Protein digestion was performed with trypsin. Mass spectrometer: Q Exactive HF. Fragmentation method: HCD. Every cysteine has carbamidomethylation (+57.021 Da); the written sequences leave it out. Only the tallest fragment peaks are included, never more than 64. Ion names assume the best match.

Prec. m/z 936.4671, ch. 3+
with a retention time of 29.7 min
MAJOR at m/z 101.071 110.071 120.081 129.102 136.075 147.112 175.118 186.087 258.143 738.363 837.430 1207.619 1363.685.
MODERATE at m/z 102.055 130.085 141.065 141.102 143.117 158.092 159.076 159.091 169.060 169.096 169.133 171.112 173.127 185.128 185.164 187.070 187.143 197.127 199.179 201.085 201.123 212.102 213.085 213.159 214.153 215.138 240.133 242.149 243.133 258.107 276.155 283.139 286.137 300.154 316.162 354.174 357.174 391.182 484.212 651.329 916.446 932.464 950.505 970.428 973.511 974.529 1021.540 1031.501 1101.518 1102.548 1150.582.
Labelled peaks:
147.112	y1 +K
276.155	y2 +E
391.182	y3 +D
651.329	y5 +FL
738.363	y6 +S
837.430	y7 +V
950.505	y8 +L
1021.540	y9 +A
1150.582	y10 +E
1207.619	y11 +G
1363.685	y13 +GV
186.087	b2 +AN
283.139	b3 +P
354.174	b4 +A
1101.518	b11
129.102	y1-H2O
130.085	y1-NH3
258.143	y2-H2O
169.060	b2-NH3
484.212	b5-NH3
970.428	b10-H2O
158.092	a2
141.102	int PA-CO
143.117	int LG-CO
159.076	int DA-CO
169.096	int PA
171.112	int LG
185.128	int AI
185.164	int LV-CO
187.070	int DA
187.143	int IT-CO
197.127	int IT-H2O
201.085	int AE
212.102	int NP
213.159	int LV
215.138	int IT
243.133	int EL
258.107	int GEA
286.137	int VGE
300.154	int ELG
316.162	int PAF
357.174	int VGEA
102.055	imm E
120.081	imm F
Plausible peptides:
* ANPAFDAETAITELGVGEALVSFLDEK [99%]
Bonds covered: 15 of 26; Residues the ladder does not order: A1-N2, F5-I11, T12-L14, G15-V16, F23-L24